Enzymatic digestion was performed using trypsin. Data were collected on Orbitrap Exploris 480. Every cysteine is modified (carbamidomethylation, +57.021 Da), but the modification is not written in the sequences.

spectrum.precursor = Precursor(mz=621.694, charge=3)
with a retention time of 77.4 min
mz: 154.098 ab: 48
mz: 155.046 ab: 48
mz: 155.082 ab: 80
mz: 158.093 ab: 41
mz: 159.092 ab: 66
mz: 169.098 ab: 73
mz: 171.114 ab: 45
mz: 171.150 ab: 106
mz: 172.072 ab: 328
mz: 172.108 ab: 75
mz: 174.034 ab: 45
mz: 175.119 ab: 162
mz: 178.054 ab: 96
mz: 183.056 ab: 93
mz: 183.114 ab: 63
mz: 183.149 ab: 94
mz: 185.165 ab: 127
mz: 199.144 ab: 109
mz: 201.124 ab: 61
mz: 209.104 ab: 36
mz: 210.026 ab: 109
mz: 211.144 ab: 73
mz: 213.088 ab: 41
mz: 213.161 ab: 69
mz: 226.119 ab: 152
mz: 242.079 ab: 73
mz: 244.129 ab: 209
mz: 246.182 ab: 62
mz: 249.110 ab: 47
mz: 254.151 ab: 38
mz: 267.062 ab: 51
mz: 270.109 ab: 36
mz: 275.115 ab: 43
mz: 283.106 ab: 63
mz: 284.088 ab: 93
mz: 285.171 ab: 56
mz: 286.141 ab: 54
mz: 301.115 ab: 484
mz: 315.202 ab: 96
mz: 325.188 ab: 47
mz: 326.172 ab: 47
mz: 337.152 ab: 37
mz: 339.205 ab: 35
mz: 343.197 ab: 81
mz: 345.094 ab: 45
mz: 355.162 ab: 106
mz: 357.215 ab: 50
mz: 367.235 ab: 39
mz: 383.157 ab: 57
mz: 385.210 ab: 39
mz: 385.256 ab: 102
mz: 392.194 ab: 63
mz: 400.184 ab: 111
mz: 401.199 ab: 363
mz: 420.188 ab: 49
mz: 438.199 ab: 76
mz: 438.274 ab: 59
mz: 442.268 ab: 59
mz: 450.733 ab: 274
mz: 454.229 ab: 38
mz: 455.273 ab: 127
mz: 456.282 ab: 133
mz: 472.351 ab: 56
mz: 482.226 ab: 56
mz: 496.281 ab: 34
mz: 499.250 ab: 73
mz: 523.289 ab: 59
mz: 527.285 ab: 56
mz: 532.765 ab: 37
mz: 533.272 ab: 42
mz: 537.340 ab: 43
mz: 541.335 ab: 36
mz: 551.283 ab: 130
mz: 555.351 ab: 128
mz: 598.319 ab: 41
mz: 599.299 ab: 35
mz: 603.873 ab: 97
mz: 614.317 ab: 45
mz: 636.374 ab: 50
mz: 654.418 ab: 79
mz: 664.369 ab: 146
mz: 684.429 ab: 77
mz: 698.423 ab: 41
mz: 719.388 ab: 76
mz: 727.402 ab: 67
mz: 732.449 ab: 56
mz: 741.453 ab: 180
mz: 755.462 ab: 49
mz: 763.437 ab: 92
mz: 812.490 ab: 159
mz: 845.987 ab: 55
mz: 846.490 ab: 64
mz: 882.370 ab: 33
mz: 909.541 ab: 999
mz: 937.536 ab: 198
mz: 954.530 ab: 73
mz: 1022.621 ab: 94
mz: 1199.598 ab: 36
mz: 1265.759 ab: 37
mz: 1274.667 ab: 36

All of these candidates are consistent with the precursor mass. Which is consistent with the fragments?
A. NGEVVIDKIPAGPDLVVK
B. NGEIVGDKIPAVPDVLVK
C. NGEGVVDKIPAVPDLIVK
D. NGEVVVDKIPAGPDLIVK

Answer D: NGEVVVDKIPAGPDLIVK. Ion matches (b and y): 7 for A, 4 for B, 6 for C and 16 for D.

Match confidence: secure
Matched peaks: 909.541 y9, 301.115 b3, 172.072 b2, 741.453 y7, 812.490 y8, 226.119 internal PAG, 456.282 internal VDKI, 551.283 internal PAGPDL, 455.273 y9 2+, 400.184 b4, 1022.621 y10, 284.088 b3-NH3, 343.197 internal VDK, 684.429 y6, 438.199 internal PAGPD, 499.250 b5, 954.530 b9, 283.106 b3-H2O, 246.182 y2, 442.268 internal VVDK, 383.157 b4-NH3, 482.226 b5-NH3, 472.351 y4, 732.449 y14 2+, 286.141 internal GEV, 357.215 internal DKI, 155.046 b2-NH3, 326.172 internal PDL, 598.319 b6, 385.210 internal GEVV, 1265.759 y12, 270.109 internal GPD, 339.205 internal IPAG